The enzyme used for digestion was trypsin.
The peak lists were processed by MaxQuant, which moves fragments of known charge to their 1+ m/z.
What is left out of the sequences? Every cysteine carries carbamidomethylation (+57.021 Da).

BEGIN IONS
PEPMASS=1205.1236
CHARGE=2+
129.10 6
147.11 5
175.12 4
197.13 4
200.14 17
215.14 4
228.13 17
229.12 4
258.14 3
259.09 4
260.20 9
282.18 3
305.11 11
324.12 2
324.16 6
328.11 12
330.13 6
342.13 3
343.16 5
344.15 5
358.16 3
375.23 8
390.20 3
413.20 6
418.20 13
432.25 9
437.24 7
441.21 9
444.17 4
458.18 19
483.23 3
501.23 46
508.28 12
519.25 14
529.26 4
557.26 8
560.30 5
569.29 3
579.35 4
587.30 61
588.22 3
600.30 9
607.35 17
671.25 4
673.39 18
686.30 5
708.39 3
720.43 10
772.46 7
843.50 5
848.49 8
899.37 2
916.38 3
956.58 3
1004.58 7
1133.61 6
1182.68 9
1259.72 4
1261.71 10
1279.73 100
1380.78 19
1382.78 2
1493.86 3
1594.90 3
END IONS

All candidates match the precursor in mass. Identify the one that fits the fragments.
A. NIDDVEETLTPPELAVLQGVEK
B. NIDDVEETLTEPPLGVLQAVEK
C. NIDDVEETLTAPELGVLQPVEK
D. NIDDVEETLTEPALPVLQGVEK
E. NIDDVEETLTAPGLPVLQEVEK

A, i.e. NIDDVEETLTPPELAVLQGVEK. Ion matches (b and y): 19 for A, 14 for B, 12 for C, 16 for D and 12 for E.

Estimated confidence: almost certain
Assigned peaks: 129.10 [y1-18] | 147.11 [y1] | 197.13 [internal-TL-18] | 200.14 [a2] | 215.14 [internal-TL] | 228.13 [b2] | 229.12 [internal-ID] | 258.14 [y2-18] | 259.09 [internal-EE] | 324.16 [internal-PPE] | 330.13 [internal-DDV] | 343.16 [b3] | 344.15 [internal-IDD] | 358.16 [internal-VEE] | 375.23 [y3] | 432.25 [y4] | 437.24 [internal-PPEL] | 458.18 [b4] | 508.28 [internal-PPELA] | 529.26 [a5] | 557.26 [b5] | 560.30 [y5] | 607.35 [internal-PPELAV] | 673.39 [y6] | 686.30 [b6] | 772.46 [y7] | 843.50 [y8] | 899.37 [b8-17] | 916.38 [b8] | 956.58 [y9] | 1182.68 [y11] | 1261.71 [y12-18] | 1279.73 [y12] | 1380.78 [y13] | 1493.86 [y14] | 1594.90 [y15]